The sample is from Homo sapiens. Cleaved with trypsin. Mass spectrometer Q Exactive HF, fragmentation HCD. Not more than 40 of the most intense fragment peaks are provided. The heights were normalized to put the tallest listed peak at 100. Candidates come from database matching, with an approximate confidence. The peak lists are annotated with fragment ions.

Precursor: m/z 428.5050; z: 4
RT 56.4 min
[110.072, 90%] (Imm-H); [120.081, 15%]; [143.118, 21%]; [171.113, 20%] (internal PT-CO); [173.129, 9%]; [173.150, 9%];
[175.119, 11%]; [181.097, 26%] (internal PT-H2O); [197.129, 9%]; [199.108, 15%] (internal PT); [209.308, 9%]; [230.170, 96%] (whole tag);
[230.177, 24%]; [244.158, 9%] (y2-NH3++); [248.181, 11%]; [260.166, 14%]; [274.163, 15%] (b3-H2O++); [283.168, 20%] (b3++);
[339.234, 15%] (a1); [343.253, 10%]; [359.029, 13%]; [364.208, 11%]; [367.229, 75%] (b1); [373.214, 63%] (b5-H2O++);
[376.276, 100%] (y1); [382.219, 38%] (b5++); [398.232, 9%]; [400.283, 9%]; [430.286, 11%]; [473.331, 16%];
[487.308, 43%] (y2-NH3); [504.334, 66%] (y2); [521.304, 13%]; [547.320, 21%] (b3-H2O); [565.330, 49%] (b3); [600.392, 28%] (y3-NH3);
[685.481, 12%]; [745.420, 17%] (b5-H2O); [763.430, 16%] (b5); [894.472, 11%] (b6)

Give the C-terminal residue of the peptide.
Lysine, i.e. K.

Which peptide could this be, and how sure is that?
[TMT6plex]-HPTPTMLSIQK[TMT6plex]
Conf.: near certain

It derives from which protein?
Transcription elongation regulator 1 (TCERG1, O14776), residues 589 to 599.

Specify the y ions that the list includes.
y1 and y2.

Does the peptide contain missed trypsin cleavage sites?
None present.